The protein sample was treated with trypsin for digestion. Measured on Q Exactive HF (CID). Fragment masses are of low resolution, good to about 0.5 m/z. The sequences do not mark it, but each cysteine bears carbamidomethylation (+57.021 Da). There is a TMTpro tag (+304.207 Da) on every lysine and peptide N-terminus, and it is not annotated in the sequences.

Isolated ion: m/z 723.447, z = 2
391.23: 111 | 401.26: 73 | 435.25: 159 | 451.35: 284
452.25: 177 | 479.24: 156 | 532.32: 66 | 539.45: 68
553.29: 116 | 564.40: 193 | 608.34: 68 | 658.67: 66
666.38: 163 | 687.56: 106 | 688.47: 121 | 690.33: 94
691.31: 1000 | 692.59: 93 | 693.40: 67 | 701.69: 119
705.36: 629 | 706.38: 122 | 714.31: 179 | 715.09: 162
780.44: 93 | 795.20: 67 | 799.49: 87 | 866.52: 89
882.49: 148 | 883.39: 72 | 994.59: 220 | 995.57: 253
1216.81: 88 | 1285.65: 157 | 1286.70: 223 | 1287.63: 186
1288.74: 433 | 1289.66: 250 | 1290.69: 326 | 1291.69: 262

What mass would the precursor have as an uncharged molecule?
1444.879 Da [(m/z − 1.00728) × 2].

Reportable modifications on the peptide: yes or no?
The answer is no.

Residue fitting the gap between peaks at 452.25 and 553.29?
Gap: 101.04 | Match: threonine (T) | Residue mass: 101.05

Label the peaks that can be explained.
451.35	y_1+ +K
564.40	y_2+ +I
693.40	y_3+ +E
780.44	y_4+ +S
391.23	y_4++
994.59	y_6+ +TL
452.25	b_1+ +F
553.29	b_2+ +T
666.38	b_3+ +L
882.49	b_5+ +SE
995.57	b_6+ +I
714.31	parent-H2O++
883.39	b_5+ 13C

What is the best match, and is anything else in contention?
FTLSEIK
Est. probability: 0.99

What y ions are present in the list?
y1, y2, y3, y4 and y6.

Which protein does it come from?
Cyclin-dependent kinase 9 (CDK9, P50750), residues 121 to 127.